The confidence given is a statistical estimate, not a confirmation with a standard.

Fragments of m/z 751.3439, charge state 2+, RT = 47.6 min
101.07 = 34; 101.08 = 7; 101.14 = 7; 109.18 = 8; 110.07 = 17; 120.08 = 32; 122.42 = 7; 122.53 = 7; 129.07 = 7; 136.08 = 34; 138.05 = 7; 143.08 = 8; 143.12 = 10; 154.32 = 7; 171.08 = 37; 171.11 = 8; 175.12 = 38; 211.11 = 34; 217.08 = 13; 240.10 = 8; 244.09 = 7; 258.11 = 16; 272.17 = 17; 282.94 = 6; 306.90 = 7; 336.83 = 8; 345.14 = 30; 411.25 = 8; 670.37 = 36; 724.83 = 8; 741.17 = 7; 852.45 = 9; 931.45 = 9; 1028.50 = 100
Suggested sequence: TDQEPTC(+57.02)PLGMPR
Conf.: confident, 99%
Mods: carbamidomethylation on C7 | Monoisotopic mass: 1500.6701 Da | Precursor error: +2.1 ppm | Intensity explained: 55% | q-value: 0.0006 | Protein: Collagen alpha-4(IV) chain (COL4A4, P53420) | Protein positions: 1474-1486 | Taxon: Homo sapiens | Precursor neutral mass: 1500.673 Da | Peptide ends: one end was not made by the enzyme | Order taken from the database: T1-D2, T6-C7, P8-M11
Annotated peaks: 101.07 is immonium Q; 143.12 is int. LG-CO; 171.11 is int. LG; 175.12 is y1; 217.08 is b2; 240.10 is int. QE-H2O; 244.09 is int. DQ; 258.11 is int. QE; 272.17 is y2; 345.14 is b3; 670.37 is y6; 931.45 is y8; 1028.50 is y9

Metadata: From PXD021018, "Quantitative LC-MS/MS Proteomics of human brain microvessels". Sample from Homo sapiens. The sample: material: brain microvessels; extract: tryptic peptides (FASP). Protease: trypsin. Instrument = Q Exactive HF; fragmentation = HCD.